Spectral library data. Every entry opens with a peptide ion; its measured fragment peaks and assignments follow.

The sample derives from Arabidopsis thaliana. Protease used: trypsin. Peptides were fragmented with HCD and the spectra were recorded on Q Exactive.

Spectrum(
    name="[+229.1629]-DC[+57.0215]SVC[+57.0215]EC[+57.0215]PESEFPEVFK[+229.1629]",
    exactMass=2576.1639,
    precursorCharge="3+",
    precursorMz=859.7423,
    m_z=[110.073,120.082,133.045,175.121,199.111,226.726,227.106,230.174,248.184,290.086,296.130,326.176,343.258,376.282,443.184,523.352,592.272,600.365,614.854,622.424,659.371,663.366,691.337,702.406,712.918,730.405,745.438,746.386,747.436,751.465,773.447,831.463,832.486,848.518,851.369,980.414,995.593,1049.434,1112.457,1140.445],
    abundance=[138,460,276,263,306,827,685,543,252,131,294,124,139,518,129,590,152,136,178,358,123,209,484,175,292,221,141,130,278,161,514,174,426,1000,267,473,172,206,266,554],
    ann=["","F immonium","C(cam) immonium","","internal-PE-CO","","internal-PE","intact tag","","internal-C[+57.0215]E","","internal-PEV","","y1","internal-PESE","y2","b3","","","y3","","","b4","","","","","","","y4","","","","y5","b5","b6","y6","","a7","b7"]
)
Confidence: 99%

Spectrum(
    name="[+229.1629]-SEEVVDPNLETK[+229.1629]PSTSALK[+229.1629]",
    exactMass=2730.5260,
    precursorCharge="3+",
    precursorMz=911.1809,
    m_z=[110.070,175.120,212.103,226.713,230.169,248.180,317.205,376.275,446.242,489.359,536.257,575.282,645.413,646.360,674.358,695.934,748.471,760.441,773.420,791.443,793.776,817.498,883.526,886.504,888.444,891.474,900.495,905.521,905.836,906.188,913.534,922.542,932.558,1280.170,1287.697,1288.695,1289.231,1687.999,1689.964,2447.948],
    abundance=[136,73,139,899,953,190,83,174,137,120,90,344,98,106,344,190,89,112,200,77,106,179,83,131,1000,141,198,107,177,95,101,647,658,111,128,229,122,105,95,104],
    ann=["","","internal-PN","","intact tag","","b1","y1","b2","y2","","b3","y8 2+","a4","b4","y9 2+","y5","y10 2+","b5","","","y6-H2O","","","b6","b12-H2O 2+","b12 2+","parent-NH3 3+","","","y13-H2O 2+","y13 2+","y7","","","","","","",""]
)
Confidence: 99%

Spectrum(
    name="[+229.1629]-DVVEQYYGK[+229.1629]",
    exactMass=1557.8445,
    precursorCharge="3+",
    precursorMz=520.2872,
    m_z=[110.071,119.049,120.080,136.062,136.075,147.076,175.118,188.160,194.128,226.720,230.169,240.096,248.180,299.138,329.235,345.197,365.235,376.274,416.268,432.759,433.295,444.263,508.291,543.331,585.333,596.357,644.379,645.375,645.881,672.375,673.366,689.408,690.403,700.899,759.425,760.440,772.442,800.429,802.444,870.459],
    abundance=[168,59,67,39,1000,24,69,30,37,244,284,56,218,25,43,121,25,154,80,24,630,301,41,349,24,315,54,26,31,286,91,36,48,25,89,33,50,251,36,31],
    ann=["","","","","Y immonium","","","","","","intact tag","","","","","b1","","y1","a2","","y2","b2","","b3","","y3","a4","a4 isotope","","b4","","","","","y4","y4 isotope","a5","b5","","y5-NH3"]
)
Confidence: 99%

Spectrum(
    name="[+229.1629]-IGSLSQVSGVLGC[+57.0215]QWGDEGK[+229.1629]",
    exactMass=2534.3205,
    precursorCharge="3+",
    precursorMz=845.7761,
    m_z=[120.081,133.043,136.076,159.090,190.053,218.059,226.703,226.735,230.169,248.180,289.096,335.210,343.253,376.273,399.237,408.245,433.296,457.776,487.307,492.290,520.797,544.332,562.337,600.387,669.412,677.365,687.420,734.384,815.478,914.543,920.462,1001.578,1031.506,1040.594,1058.600,1129.676,1157.674,1265.574,1270.746,1378.652],
    abundance=[141,120,106,251,128,114,325,379,484,151,138,121,101,316,191,124,493,208,181,114,241,120,480,317,114,245,227,1000,892,343,632,215,152,118,636,191,340,319,194,131],
    ann=["","C(cam) immonium","","W immonium","","internal-GC[+57.0215]","","","intact tag","","internal-C[+57.0215]Q","","b1","y1","","","y2","","b3","","","y3-H2O","y3","b4","b5-H2O","y4","b5","y5","b6","b7","y6","b8","y7-NH3","b9-H2O","b9","a10","b10","y9","b11","y10"]
)
Confidence: 99%

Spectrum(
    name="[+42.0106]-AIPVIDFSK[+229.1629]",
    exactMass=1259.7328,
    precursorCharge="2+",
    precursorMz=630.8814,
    m_z=[120.083,136.079,159.094,169.100,169.136,175.123,183.152,185.167,186.090,197.132,211.148,226.709,226.741,229.122,230.174,248.186,263.144,282.187,310.216,324.199,376.279,377.275,381.260,425.246,444.308,463.315,476.258,529.328,605.300,610.383,616.380,616.881,670.443,725.414,734.347,821.380,838.307,838.494,937.566,1034.611],
    abundance=[354,98,144,230,1000,143,115,84,80,765,89,923,322,111,511,161,90,104,84,157,348,82,90,180,88,402,87,125,90,486,161,238,132,690,85,127,127,602,89,90],
    ann=["F immonium","","","","","","","","","","","","","","intact tag","","","","internal-IPV","b3","y1","","","internal-PVID","","y2","","","","y3","","","","y4","","","","y5","y6","y7"]
)
Confidence: 99%